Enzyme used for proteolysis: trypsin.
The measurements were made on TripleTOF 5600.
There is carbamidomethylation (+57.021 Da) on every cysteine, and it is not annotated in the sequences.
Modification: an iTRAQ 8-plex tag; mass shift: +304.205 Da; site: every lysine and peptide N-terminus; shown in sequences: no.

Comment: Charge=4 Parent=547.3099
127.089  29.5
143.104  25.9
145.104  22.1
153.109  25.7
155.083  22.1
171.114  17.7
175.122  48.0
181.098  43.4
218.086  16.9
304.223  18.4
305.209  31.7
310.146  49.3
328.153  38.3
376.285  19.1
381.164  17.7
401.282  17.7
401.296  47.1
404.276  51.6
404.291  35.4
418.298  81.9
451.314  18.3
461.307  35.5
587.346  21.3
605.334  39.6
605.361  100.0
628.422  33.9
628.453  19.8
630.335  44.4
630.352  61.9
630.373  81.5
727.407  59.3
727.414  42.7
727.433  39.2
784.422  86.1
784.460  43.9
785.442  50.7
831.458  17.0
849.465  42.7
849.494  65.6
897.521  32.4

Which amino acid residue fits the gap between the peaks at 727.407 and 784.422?
Between the peaks lies a gap of 57.015, matching glycine (G), for which the residue mass is 57.021.

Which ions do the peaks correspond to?
175.122 [y1+], 401.282 [y3+], 630.352 [y6+], 727.407 [y7+], 784.422 [y8+], 897.521 [y9+], 404.276 [b1+], 461.307 [b2+], 605.361 [b4+], 849.465 [b6+], 587.346 [b4-H2O+], 831.458 [b6-H2O+], 376.285 [a1+], 305.209 [cleaved tag]

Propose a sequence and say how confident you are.
VGSGPFPTEILGPGGDLLR
Confidence: 99%

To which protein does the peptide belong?
Adenylosuccinate synthetase, chloroplastic (PURA, A0A444ZJY2), residues 334 to 352.